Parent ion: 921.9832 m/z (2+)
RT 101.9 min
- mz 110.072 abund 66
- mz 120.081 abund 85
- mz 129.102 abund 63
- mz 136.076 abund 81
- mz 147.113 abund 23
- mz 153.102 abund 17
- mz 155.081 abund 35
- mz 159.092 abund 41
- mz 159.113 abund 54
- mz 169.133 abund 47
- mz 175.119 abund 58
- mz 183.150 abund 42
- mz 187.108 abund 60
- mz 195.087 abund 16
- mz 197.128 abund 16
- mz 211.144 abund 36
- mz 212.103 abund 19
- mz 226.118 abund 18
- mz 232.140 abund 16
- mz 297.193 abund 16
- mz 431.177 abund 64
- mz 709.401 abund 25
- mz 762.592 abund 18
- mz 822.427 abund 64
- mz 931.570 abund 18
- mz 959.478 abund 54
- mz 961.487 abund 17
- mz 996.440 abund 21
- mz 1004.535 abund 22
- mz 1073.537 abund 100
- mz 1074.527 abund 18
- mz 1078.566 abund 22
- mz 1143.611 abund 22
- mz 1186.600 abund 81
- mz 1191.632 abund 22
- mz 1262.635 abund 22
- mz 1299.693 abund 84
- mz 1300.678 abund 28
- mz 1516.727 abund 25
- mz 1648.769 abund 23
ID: SVEDILLNHWQIYGR
Estimated probability: 99%
Elemental formula: C84H127N23O24
Theoretical neutral mass: 1841.9424 Da
Precursor error: +5.1 ppm
Intensity explained: 53%
Precursor neutral mass: 1841.952 Da
Stretches of unproven order: S1-V2, E3-D4, W10-Y13
Fragment assignments: 175.119 -> y1, 232.140 -> y2, 822.427 -> y6, 959.478 -> y7, 1073.537 -> y8, 1186.600 -> y9, 1299.693 -> y10, 187.108 -> b2, 431.177 -> b4, 159.113 -> a2, 110.072 -> immonium H, 136.076 -> immonium Y, 159.092 -> immonium W

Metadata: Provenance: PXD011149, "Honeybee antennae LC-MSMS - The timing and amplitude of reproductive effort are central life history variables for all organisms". Sample species: Apis mellifera. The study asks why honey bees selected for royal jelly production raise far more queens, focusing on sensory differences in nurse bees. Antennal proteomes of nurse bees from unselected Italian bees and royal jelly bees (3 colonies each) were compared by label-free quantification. Peptides were produced with trypsin as the protease. The instrument in this experiment was Q Exactive.